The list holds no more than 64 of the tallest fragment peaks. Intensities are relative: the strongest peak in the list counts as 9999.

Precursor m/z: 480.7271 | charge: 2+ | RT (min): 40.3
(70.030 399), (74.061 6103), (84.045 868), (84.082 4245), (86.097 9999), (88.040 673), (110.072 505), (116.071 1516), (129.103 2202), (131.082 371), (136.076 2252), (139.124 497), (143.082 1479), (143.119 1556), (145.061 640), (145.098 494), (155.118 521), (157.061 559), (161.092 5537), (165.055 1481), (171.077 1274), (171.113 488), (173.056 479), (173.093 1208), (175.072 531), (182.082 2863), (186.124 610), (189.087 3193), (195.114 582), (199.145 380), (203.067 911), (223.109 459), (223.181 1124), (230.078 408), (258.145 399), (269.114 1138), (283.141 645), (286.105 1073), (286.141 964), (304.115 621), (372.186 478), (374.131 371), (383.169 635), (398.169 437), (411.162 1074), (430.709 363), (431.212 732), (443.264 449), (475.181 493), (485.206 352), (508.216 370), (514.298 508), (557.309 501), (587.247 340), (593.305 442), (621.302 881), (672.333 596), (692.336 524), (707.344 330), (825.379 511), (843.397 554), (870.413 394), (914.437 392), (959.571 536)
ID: ASDHPIASY (confidence 0.98)
Modifications: none | Monoisotopic mass: 959.4349 Da | Error: +5.0 ppm | Share of listed intensity explained: 30% | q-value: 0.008 | Protein match: Pleckstrin homology domain-containing family M member 1 (PLEKHM1, Q9Y4G2) | Location: 459-467 | Species: Homo sapiens | Neutral mass: 959.440 Da | Residues whose order the peaks leave open: A1-H4
Fragment ions:
182.082,y1
269.114,y2
411.162,b4
508.216,b5
621.302,b6
692.336,b7
131.082,a2
383.169,a4
593.305,a6
86.097,immonium L/I
88.040,immonium D
110.072,immonium H
136.076,immonium Y

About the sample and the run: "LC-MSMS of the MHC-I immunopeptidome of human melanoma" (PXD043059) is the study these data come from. The biological material was derived from Homo sapiens. Conditions of this sample: extract: MHC class I immunoprecipitated peptides. The peptides under study were measured in the absence of a protease digestion step. Recorded on orbitrap.